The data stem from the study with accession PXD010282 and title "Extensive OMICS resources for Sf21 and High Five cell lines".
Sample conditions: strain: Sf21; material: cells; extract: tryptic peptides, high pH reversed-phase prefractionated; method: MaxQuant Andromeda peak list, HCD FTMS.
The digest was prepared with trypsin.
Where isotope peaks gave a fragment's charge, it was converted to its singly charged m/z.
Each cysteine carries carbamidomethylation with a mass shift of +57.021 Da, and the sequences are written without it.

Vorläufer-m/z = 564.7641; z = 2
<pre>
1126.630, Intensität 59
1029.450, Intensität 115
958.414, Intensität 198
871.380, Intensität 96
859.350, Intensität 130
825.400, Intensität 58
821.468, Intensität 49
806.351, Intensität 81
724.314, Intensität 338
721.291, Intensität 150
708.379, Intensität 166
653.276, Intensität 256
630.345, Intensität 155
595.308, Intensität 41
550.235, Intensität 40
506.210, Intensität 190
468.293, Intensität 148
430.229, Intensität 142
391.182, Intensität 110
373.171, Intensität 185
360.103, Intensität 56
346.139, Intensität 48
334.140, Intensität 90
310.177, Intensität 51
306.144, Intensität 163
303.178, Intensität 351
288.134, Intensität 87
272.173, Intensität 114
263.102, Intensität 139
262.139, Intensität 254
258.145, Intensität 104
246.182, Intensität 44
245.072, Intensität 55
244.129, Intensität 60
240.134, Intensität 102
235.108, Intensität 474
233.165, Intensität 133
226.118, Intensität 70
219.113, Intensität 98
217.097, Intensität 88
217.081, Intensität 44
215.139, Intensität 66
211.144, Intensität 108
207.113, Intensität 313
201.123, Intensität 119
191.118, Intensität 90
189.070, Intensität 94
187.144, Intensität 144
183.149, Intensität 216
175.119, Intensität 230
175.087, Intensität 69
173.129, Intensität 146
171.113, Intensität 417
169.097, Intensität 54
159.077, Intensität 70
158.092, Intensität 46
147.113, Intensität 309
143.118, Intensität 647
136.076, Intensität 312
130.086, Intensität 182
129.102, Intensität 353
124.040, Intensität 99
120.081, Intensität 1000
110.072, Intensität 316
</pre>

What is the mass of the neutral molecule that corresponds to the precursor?
Multiplying (m/z − 1.00728) by 2 gives a neutral mass of 1127.514 Da.

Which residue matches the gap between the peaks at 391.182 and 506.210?
The spacing of 115.028 matches aspartate (D), whose residue mass is 115.027.

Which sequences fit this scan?
VASFAFDEDK (99%)

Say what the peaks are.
[(120.081, "immonium F"), (129.102, "y1-H2O"), (130.086, "y1-NH3"), (143.118, "a2"), (147.113, "y1"), (159.077, "int(AS)"), (171.113, "b2"), (191.118, "int(FA-CO)"), (207.113, "int(SF-CO)"), (217.097, "int(SF-H2O)"), (219.113, "int(FA)"), (235.108, "int(SF)"), (240.134, "b3-H2O"), (244.129, "y2-H2O"), (258.145, "b3"), (262.139, "y2"), (263.102, "int(FD)"), (288.134, "int(ASF-H2O)"), (306.144, "int(ASF)"), (334.140, "int(AFD)"), (360.103, "int(DED)"), (373.171, "y3-H2O"), (391.182, "y3"), (506.210, "y4"), (653.276, "y5"), (724.314, "y6"), (871.380, "y7"), (958.414, "y8"), (1029.450, "y9")]